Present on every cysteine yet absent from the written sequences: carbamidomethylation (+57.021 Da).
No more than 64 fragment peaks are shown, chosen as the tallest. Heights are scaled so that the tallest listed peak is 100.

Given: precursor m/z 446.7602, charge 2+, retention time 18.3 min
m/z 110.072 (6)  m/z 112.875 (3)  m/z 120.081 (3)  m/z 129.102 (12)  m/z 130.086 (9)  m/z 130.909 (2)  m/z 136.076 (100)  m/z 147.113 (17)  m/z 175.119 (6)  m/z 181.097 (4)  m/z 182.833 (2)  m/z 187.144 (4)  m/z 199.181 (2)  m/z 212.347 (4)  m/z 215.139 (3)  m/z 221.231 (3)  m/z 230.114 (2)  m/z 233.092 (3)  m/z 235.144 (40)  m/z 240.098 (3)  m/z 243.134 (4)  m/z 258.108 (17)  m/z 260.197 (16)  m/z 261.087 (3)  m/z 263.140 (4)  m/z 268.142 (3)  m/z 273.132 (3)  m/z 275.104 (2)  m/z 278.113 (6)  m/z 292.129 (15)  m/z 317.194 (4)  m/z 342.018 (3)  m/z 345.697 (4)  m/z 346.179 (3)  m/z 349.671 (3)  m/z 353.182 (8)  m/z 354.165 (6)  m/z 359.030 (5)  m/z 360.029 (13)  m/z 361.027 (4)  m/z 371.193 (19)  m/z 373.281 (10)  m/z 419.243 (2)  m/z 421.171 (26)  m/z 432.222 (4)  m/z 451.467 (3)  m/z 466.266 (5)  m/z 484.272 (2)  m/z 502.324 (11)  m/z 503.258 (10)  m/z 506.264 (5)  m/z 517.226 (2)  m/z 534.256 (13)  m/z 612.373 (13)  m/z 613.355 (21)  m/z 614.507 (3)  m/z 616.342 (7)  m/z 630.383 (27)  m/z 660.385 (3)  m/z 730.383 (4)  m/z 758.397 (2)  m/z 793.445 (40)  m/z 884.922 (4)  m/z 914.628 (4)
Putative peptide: VYQEIIK
Reliability: 99%
Mass error: -0.8 ppm
Share of listed intensity explained: 73%
Bond coverage: 6 of 6
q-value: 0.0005
Stretches of unproven order: none
Annotation:
ion	m/z
y_1	147.113
y_2	260.197
y_3	373.281
y_4	502.324
y_5	630.383
y_6	793.445
b_2	263.140
y_1-H2O	129.102
y_1-NH3	130.086
y_5-H2O	612.373
y_5-NH3	613.355
a_2	235.144
int(EI-CO)	215.139
int(QE-CO)	230.114
int(QE-H2O)	240.098
int(EI)	243.134
int(QE)	258.108
int(YQ)	292.129
int(QEI-H2O)	353.182
int(QEI)	371.193
int(YQE)	421.171
int(YQEI)	534.256
imm(Y)	136.076

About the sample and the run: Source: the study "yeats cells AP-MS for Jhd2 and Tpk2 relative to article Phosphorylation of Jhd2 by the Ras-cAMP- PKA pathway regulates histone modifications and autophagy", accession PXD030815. Sample source (organism): Saccharomyces cerevisiae. The sample was digested using trypsin. Instrument and fragmentation method: Q Exactive HF, HCD.